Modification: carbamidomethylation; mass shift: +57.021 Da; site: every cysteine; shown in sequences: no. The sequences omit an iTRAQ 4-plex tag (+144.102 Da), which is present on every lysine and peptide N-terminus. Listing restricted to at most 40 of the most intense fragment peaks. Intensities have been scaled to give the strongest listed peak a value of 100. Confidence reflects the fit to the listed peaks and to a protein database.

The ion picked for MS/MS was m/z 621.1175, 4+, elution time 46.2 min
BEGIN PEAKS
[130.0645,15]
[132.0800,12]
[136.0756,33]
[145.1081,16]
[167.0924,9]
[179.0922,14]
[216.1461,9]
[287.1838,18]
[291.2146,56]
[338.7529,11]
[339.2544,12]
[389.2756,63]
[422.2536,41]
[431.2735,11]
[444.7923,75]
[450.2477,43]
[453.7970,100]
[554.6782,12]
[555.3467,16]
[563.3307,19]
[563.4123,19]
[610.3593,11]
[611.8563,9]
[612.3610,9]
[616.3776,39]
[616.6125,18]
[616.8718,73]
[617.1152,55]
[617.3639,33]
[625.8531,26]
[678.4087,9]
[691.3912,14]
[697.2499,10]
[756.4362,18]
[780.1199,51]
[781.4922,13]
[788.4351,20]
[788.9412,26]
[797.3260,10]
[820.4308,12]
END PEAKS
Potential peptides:
- AAYLQETGKPLDETLKK (99%)
PTMs: only the fixed ones
Calculated mass: 2480.4337 Da
Error: +2.9 ppm
Explained intensity: 64%
Cleavages seen: 12 of 16
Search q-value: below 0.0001
Organism: Homo sapiens
Observed mass: 2480.441 Da
Order taken from the database: T7-K9, P10-D12
Marked peaks: 291.21 = y1 | 563.41 = y2 | 338.75 = y3++ | 389.28 = y4++ | 453.80 = y5++ | 616.38 = y8++ | 554.68 = y11+++ | 216.15 = b1 | 287.18 = b2 | 450.25 = b3 | 563.33 = b4 | 691.39 = b5 | 820.43 = b6 | 625.85 = b9++ | 788.44 = b12++ | 444.79 = y5-H2O++ | 422.25 = a3 | 616.61 = p-H2O++++ | 431.27 = internal-TGK | 136.08 = immonium Y | 145.11 = whole tag | 788.94 = b12++ 13C

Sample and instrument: The sample under study is from Homo sapiens. Proteolytic enzyme: trypsin. The spectra come from LTQ Orbitrap, and fragmentation was by HCD.